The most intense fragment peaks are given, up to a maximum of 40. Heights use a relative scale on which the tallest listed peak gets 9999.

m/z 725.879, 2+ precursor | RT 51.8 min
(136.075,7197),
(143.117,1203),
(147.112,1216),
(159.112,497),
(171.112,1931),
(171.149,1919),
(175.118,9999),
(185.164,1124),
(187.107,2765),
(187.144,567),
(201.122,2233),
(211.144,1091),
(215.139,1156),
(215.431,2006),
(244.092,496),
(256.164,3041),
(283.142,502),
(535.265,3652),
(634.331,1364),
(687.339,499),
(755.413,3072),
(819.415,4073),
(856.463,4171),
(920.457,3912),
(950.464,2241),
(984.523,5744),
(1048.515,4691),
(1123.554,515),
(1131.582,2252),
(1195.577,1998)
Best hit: VGVFGATGQVGGVM(+15.99)R (99%)
Monoisotopic mass: 1449.7398 Da
Bonds covered: 7 of 14
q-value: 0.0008
Precursor neutral mass: 1449.743 Da
Residues whose order the peaks leave open: V1-V3, G5-A6, G8-Q9, G11-M14
Ion assignments:
mz,ion
175.12,y(1)
535.27,y(5)
634.33,y(6)
819.42,y(8)
920.46,y(9)
1048.52,y(11)
1195.58,y(12)
256.16,b(3)
755.41,y(8)-CH4SO
856.46,y(9)-CH4SO
984.52,y(11)-CH4SO
1131.58,y(12)-CH4SO

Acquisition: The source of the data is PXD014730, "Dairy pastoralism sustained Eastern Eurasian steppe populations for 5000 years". Sample conditions: organism: Homo sapiens (ancient); material: dental calculus; extract: demineralized, SP3 protein extraction. enzyme=trypsin. Instrument = Q Exactive.